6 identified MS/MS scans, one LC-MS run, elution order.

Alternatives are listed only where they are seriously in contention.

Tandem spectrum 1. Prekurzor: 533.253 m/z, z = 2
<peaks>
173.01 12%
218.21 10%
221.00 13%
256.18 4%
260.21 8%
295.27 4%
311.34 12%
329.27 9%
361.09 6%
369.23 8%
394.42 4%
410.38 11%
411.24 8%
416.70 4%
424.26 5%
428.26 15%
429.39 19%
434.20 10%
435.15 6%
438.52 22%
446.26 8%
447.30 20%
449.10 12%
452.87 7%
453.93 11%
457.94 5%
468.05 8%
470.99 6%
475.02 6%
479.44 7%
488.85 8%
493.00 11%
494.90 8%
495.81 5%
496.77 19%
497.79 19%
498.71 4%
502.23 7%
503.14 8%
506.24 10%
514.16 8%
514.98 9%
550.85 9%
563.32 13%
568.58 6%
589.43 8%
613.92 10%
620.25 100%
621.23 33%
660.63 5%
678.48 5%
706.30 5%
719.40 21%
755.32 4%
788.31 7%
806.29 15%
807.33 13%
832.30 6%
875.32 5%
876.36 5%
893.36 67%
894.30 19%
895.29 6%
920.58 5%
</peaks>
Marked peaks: 173.01 b2, 218.21 y2, 260.21 b3, 329.27 b4-18 or y3-18, 428.26 b5-18, 434.20 y4, 446.26 b5, 447.30 y9^2+, 503.14 b6, 563.32 y5, 620.25 y6, 621.23 y6 isotope, 719.40 y7 or b8, 788.31 y8-18, 806.29 y8, 875.32 y9-18, 876.36 y9-17, 893.36 y9, 894.30 y9 isotope
Top hit: TASSVGESEAK
Est. probability: 99%
Neutral mass: 1064.491 Da
Order taken from the database: T1-A2, S4-V5, S8-E9, A10-K11

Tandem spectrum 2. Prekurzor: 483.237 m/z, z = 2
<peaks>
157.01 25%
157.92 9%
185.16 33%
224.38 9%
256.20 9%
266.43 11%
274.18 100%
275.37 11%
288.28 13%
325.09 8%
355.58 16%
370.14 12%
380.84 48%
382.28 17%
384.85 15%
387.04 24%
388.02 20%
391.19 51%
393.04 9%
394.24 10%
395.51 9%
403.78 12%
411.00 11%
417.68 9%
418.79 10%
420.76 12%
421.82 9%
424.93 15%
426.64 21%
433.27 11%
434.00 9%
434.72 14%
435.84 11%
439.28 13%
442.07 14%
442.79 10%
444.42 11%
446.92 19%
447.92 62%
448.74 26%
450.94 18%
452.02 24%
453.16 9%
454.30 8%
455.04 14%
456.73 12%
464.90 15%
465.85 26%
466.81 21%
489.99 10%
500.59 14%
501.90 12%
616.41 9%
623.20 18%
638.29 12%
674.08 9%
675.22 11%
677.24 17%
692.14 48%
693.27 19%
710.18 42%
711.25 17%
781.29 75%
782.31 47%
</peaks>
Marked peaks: 157.01 a2 or y1-18, 185.16 b2, 256.20 b3, 274.18 y2, 325.09 b4-18, 391.19 y7^2+, 623.20 y5, 692.14 b7, 693.27 b7 isotope, 710.18 y6, 711.25 y6 isotope, 781.29 y7, 782.31 y7 isotope
Top hit: LAASM[+15.9949]SDVR
Est. probability: 99%
Neutral mass: 964.459 Da
Order taken from the database: L1-A2, M5-D7, V8-R9

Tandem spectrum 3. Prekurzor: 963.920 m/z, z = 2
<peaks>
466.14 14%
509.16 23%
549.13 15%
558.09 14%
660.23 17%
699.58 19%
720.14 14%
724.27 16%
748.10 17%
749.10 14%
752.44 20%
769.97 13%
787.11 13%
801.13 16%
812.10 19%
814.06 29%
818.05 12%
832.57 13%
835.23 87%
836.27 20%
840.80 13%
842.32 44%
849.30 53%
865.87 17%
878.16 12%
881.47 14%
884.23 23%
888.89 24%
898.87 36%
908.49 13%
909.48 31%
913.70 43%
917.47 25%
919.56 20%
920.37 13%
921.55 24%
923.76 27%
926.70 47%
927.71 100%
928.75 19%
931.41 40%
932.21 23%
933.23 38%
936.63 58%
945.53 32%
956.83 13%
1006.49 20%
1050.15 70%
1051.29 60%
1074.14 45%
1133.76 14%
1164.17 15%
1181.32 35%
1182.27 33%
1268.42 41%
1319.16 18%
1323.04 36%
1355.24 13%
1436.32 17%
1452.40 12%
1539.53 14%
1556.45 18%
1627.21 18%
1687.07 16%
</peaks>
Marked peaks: 748.10 y6, 835.23 y7, 836.27 y7 isotope, 1050.15 y9, 1181.32 y10, 1268.42 y11, 1355.24 y12, 1452.40 y13-17, 1539.53 y14-17, 1556.45 y14
Top hit: VISASNSSMTNSDEQSNR
Est. probability: 90%
Neutral mass: 1925.825 Da
Order taken from the database: V1-A4, S5-N6, T10-N11, D13-R18

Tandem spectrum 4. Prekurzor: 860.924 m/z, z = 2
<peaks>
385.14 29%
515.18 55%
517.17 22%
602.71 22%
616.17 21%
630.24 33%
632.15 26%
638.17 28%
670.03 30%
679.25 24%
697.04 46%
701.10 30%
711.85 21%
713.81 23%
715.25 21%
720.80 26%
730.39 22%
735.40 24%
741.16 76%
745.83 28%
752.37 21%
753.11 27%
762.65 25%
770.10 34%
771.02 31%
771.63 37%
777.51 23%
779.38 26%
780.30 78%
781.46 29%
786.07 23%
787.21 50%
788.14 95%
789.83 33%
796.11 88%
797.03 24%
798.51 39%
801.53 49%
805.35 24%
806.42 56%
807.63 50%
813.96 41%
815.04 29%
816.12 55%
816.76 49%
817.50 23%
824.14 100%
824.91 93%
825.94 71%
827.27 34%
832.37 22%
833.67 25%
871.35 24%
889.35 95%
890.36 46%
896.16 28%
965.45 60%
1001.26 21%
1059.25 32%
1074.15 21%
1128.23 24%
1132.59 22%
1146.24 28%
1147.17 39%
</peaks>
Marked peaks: 515.18 y5, 630.24 y6, 788.14 y8, 832.37 b8, 871.35 y9-18, 889.35 y9, 890.36 y9 isotope, 1059.25 y11, 1146.24 y12
Top hit: VYLAQSGLTGTDGPDAR
Est. probability: 90%
Neutral mass: 1719.833 Da
Order taken from the database: V1-Q5, G7-L8, G10-T11, G13-R17

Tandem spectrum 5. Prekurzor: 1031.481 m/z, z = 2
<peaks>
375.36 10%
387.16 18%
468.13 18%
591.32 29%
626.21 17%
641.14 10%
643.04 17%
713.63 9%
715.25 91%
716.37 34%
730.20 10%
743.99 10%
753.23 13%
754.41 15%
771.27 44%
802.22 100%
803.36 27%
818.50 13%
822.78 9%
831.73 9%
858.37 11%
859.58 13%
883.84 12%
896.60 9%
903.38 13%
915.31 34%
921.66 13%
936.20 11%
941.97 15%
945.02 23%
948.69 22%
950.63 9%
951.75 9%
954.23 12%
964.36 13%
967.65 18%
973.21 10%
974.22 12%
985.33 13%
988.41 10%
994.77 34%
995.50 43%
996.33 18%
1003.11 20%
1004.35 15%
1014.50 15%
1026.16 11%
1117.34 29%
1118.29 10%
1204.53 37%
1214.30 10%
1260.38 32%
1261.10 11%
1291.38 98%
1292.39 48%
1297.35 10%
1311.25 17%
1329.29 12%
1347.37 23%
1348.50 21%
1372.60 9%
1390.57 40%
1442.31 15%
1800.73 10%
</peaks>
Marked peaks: 468.13 b4-18, 715.25 y6, 716.37 y6 isotope, 753.23 b6-18, 771.27 b6, 802.22 y7, 803.36 y7 isotope, 858.37 b7, 915.31 y8, 945.02 b8, 1117.34 y10, 1118.29 y10 isotope, 1204.53 y11, 1260.38 b11, 1291.38 y12, 1292.39 y12 isotope, 1329.29 b12-18, 1347.37 b12, 1348.50 b12 isotope, 1390.57 y13, 1800.73 b16
Top hit: ELQDWVSSSDLSPQDISR
Est. probability: 99%
Neutral mass: 2060.947 Da
Order taken from the database: E1-W5, S9-D10, P13-I16, S17-R18

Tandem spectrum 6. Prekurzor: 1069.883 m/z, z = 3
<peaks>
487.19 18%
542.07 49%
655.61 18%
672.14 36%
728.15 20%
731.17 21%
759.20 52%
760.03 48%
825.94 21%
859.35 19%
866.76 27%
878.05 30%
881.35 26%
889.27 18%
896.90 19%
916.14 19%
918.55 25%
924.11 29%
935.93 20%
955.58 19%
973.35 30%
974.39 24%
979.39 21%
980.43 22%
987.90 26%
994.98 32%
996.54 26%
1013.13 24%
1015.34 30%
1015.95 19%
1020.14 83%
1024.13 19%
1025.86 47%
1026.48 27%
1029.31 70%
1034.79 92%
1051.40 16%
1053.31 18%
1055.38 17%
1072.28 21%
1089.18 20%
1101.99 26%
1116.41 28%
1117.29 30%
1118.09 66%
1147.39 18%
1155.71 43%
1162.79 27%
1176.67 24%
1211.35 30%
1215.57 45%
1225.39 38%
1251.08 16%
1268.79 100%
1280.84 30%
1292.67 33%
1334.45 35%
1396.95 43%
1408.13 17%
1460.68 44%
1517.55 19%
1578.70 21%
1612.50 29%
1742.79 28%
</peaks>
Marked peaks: 487.19 y5, 672.14 y7, 759.20 y8, 881.35 b8-17, 896.90 b15^2+, 979.39 b9-18, 987.90 b17-18^2+, 994.98 y29^3+, 1029.31 y12, 1116.41 y13, 1155.71 y23^2+, 1215.57 y14, 1225.39 b23^2+, 1268.79 b24^2+, 1396.95 b27^2+, 1460.68 b29^2+, 1517.55 b30^2+, 1578.70 y17
Top hit: QPLELTESVEKFDIYVTVSGGGVSGQAGAIR
Est. probability: 90%
Neutral mass: 3206.627 Da
Order taken from the database: Q1-P2, L3-S8, V9-I14, V16-T17, G20-V23, G25-Q26, G28-A29

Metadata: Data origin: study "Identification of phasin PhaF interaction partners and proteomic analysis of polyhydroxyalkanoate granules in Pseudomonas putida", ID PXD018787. Derived from Pseudomonas putida KT2440. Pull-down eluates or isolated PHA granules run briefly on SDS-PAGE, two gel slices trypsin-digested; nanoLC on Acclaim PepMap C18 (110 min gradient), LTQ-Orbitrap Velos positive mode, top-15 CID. Recorded for this sample: strain: KT2440; material: PHA granules; medium: M63 nitrogen-limited minimal medium with 15 mM sodium octanoate; time: 24 hours; extract: glycerol gradient granule isolation. Digestion of the proteins employed trypsin. The fragmentation method was CID, and the measurements were made on LTQ Orbitrap Velos. Low-resolution MS/MS; allow 0.5 m/z on fragment masses.